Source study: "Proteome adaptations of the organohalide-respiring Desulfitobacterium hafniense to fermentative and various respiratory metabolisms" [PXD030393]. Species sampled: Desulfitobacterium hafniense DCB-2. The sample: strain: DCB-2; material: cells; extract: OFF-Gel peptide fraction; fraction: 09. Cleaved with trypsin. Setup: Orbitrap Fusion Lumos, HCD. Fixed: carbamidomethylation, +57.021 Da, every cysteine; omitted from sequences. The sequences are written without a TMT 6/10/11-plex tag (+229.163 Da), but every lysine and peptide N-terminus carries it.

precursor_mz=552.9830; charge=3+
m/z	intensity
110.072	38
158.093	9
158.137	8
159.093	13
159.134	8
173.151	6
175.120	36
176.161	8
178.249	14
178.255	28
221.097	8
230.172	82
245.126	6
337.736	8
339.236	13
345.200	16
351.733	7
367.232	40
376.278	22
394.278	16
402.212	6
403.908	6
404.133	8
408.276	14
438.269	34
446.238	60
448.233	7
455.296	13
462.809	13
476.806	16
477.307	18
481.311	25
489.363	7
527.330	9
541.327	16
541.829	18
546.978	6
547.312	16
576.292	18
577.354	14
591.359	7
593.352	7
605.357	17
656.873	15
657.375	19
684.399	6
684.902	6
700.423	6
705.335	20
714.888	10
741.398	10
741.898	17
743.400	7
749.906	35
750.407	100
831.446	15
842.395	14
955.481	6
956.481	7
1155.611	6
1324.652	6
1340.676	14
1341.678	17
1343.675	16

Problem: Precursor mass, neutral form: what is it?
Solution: Mass (neutral) 1655.927 Da, computed as (m/z − 1.00728) × 3.

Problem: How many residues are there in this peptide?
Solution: Number of residues: 9.

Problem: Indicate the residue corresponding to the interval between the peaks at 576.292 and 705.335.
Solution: They sit 129.043 apart, and that matches glutamate (E) (residue mass 129.043).

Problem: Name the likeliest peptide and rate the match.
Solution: DKLHEQWSR (almost certain, 99%)

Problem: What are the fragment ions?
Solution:
- 110.072: imm(H)
- 158.093: y1-NH3
- 159.093: imm(W)
- 175.120: y1
- 230.172: whole tag
- 245.126: y2-NH3
- 345.200: b1
- 351.733: b2^2
- 408.276: b3^2
- 448.233: y3
- 476.806: b4^2
- 477.307: b4^2 13C
- 541.327: b5^2
- 541.829: b5^2 13C
- 546.978: precursor-H2O^3
- 547.312: precursor-NH3^3
- 576.292: y4
- 605.357: b6^2
- 656.873: y8^2
- 657.375: y8^2 13C
- 705.335: y5
- 842.395: y6
- 955.481: y7

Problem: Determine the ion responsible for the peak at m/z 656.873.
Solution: The peak at m/z 656.873 comes from y8^2, that is, the last 8 residues (KLHEQWSR), charge 2+.

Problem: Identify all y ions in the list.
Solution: y1, y3, y4, y5, y6, y7 and y8.